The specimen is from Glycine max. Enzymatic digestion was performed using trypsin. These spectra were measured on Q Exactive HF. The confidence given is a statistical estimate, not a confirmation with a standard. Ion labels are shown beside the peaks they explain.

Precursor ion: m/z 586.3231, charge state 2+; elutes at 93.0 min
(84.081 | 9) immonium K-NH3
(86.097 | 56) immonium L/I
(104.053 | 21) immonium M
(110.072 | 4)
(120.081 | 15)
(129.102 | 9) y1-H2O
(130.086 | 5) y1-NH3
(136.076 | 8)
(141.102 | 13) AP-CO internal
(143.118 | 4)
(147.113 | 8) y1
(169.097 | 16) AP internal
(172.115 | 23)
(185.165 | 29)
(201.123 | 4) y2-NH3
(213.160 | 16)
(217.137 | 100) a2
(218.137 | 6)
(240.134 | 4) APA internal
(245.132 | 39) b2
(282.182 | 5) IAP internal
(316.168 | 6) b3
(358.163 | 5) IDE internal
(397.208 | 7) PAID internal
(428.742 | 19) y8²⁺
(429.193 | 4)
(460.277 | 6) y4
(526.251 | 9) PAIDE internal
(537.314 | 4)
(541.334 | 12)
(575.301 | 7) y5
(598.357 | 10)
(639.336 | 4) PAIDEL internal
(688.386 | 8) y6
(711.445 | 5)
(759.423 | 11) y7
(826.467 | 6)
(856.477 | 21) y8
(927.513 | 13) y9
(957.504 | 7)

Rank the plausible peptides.
1. MIAPAIDELAK - 0.99
Probable second peptide in the scan: VLMDLGPPISK, charge 2, m/z 585.33; its peaks: b2 213.160, y5 541.334, y6 598.357, y8 826.467, y9 957.504